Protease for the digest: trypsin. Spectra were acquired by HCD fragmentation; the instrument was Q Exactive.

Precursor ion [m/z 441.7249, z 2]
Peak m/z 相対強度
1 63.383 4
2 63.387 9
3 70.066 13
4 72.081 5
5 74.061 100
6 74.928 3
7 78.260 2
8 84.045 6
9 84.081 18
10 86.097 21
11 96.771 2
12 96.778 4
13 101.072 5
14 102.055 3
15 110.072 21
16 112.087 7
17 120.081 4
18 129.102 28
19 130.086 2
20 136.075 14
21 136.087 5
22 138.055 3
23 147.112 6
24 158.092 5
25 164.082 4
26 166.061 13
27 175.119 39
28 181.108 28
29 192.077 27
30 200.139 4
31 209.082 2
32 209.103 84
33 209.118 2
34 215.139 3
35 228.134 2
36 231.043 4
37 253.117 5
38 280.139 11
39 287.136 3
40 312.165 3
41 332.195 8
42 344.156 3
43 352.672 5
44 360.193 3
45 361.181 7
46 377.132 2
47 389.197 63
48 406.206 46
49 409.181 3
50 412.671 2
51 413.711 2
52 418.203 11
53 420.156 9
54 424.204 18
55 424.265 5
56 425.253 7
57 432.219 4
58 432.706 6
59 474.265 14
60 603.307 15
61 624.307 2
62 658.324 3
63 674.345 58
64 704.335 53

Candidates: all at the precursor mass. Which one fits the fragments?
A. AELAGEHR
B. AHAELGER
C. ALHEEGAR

Chosen: B (AHAELGER). How many b and y ions match? 2 for A, 9 for B and 3 for C.

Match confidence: 99%
Peak assignments:
- y(1), 175.119
- y(3), 361.181
- y(4), 474.265
- y(5), 603.307
- y(6), 674.345
- y(7)²⁺, 406.206
- b(2), 209.103
- b(3), 280.139
- b(4), 409.181
- y(1)-NH3, 158.092
- y(2)-NH3, 287.136
- y(3)-NH3, 344.156
- a(2), 181.108
- E-H2O immonium, 84.045
- L/I immonium, 86.097
- E immonium, 102.055
- H immonium, 110.072
- R-NH3 immonium, 112.087